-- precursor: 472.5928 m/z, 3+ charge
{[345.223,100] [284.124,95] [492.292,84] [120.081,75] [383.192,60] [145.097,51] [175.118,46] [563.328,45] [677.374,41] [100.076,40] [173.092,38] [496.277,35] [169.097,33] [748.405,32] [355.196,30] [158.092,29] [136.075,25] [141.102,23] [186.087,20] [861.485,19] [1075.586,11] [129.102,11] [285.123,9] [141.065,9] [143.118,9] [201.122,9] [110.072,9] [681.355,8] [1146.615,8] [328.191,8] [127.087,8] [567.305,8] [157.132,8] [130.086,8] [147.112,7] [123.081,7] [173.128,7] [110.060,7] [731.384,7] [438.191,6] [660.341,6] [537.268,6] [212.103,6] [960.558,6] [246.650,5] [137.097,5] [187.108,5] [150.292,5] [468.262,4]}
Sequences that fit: {"ATPGEVLANAFGLR": "99%"}
Modifications: none
Explained intensity: 73%
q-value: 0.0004
Neutral mass: 1414.757 Da
Residues the ladder does not order: A1-T2, G4-E5, G12-L13
Matched peaks:
m/z 120.081: immonium F
m/z 145.097: a2
m/z 158.092: y1-NH3
m/z 173.092: b2
m/z 175.118: y1
m/z 186.087: internal-AN
m/z 246.650: y4(2+)
m/z 284.124: internal-PGE
m/z 328.191: y3-NH3
m/z 345.223: y3
m/z 383.192: internal-PGEV
m/z 438.191: b5-H2O
m/z 492.292: y4
m/z 496.277: internal-PGEVL
m/z 537.268: b6-H2O
m/z 563.328: y5
m/z 660.341: y6-NH3
m/z 677.374: y6
m/z 731.384: y7-NH3
m/z 748.405: y7
m/z 861.485: y8
m/z 960.558: y9
m/z 1146.615: y11

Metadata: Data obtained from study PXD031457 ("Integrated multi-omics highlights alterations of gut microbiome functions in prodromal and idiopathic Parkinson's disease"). The proteins had been digested by trypsin. Data were collected on Q Exactive HF.